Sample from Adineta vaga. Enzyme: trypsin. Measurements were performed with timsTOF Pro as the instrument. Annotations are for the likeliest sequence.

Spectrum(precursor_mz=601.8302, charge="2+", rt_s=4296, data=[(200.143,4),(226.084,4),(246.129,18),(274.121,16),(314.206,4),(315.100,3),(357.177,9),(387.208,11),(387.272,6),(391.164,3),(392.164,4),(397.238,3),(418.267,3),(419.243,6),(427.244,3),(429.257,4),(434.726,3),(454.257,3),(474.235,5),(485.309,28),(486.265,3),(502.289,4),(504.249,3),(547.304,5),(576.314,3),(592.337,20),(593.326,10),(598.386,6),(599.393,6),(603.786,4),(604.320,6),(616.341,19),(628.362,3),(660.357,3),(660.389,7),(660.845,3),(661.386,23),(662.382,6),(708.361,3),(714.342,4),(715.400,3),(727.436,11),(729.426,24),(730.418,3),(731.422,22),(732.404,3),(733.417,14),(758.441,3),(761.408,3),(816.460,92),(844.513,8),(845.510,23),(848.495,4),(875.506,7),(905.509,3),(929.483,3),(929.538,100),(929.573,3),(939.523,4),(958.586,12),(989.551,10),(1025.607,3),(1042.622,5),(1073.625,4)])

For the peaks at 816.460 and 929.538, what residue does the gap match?
The residue mass of leucine or isoleucine (L/I) is 113.084, which matches the gap of 113.078.

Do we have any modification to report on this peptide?
Yes, it carries carbamidomethylation on C1.

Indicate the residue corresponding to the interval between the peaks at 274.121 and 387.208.
That is a gap of 113.087, so it matches leucine or isoleucine (L/I) (residue mass 113.084).

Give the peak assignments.
y3 at 387.272; y4 at 502.289; y5 at 616.341; y6 at 729.426; y7 at 816.460; y8 at 929.538; y9 at 1042.622; b2 at 274.121; b3 at 387.208; b4 at 474.235; b8 at 929.483; y9-NH3 at 1025.607; a2 at 246.129; precursor-NH3²⁺ at 593.326; int. LLS at 314.206

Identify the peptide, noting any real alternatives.
C(cam)LLSLNDLVR
Estimated confidence: 0.99

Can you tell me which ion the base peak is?
The m/z 929.538 peak is y8, meaning the last 8 residues (LSLNDLVR), charge 1+.